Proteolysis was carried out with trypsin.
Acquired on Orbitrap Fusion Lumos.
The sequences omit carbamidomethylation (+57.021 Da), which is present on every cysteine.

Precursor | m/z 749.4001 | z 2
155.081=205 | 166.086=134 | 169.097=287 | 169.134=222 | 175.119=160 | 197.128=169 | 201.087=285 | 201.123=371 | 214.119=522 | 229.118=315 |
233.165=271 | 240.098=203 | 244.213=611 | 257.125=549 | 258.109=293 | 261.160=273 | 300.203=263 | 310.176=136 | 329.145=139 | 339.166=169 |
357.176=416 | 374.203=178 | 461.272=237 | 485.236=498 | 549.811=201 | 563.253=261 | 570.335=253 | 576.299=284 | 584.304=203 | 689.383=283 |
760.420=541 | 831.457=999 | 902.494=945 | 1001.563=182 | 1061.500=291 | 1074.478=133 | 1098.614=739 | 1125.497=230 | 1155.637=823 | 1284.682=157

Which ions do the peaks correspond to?
461.27 [y5] | 576.30 [y6] | 689.38 [y7] | 760.42 [y8] | 831.46 [y9] | 902.49 [y10] | 1001.56 [y11] | 1098.61 [y12] | 549.81 [y12++] | 1155.64 [y13] | 1284.68 [y14] | 214.12 [b3] | 155.08 [int. GP] | 169.13 [int. PV-CO] | 197.13 [int. PV] | 201.09 [int. AE] | 201.12 [int. ID-CO] | 229.12 [int. ID] | 240.10 [int. AEG-H2O] | 258.11 [int. AEG] | 329.15 [int. AAEG]

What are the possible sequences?
AAAEGPVAAAIDASGVK
How sure: secure, 99%

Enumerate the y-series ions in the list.
y5, y6, y7, y8, y9, y10, y11, y12, y13 and y14.